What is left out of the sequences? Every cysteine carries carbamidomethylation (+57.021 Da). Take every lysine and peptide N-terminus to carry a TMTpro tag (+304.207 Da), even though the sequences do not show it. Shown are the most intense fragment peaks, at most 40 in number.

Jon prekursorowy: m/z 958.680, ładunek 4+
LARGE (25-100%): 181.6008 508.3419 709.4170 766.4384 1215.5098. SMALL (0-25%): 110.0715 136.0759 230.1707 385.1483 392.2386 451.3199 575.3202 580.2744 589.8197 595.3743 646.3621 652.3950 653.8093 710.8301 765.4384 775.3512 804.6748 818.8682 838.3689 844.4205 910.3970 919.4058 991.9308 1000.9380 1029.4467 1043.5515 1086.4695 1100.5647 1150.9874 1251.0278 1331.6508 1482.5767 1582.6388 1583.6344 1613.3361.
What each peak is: 451.3199 y_1, 508.3419 y_2, 595.3743 y_3, 652.3950 y_4, 709.4170 y_5, 766.4384 y_6, 1043.5515 y_9, 1100.5647 y_10, 1331.6508 y_13, 844.4205 b_7, 580.2744 b_12^2+, 653.8093 b_13^2+, 710.8301 b_15^2+, 775.3512 b_16^2+, 818.8682 b_17^2+, 919.4058 b_20^2+, 1000.9380 b_21^2+, 1029.4467 b_22^2+, 1086.4695 b_24^2+, 1150.9874 b_25^2+, 1215.5098 b_26^2+, 1251.0278 b_27^2+, 838.3689 b_18-18^2+, 910.3970 b_20-18^2+, 991.9308 b_21-18^2+, 110.0715 H immonium, 136.0759 Y immonium
First choice: GGSGGSHGGGSGFGGESGGSYGGGEEASGSGGGYGGGSGK
How sure: confident
Competing matches: none close
Modifications: only the fixed ones
Molecular formula: C143[13C]14H233N45[15N]4O63
Monoisotopic mass: 3830.6886 Da
Explained intensity: 65%
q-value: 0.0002
Protein's organism: Homo sapiens
Neutral mass: 3830.691 Da
Residues the ladder does not order: G1-H7, G8-G12, G18-S20, S28-S30, G32-Y34

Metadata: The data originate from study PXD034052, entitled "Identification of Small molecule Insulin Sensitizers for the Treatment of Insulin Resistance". The sample was sourced from Mus musculus. Experimental condition: multiplex: pooled TMTpro-16plex channels of mixed experimental conditions. Protein cleavage by trypsin. Mass spectrometer: Orbitrap Eclipse. Fragmentation method: HCD.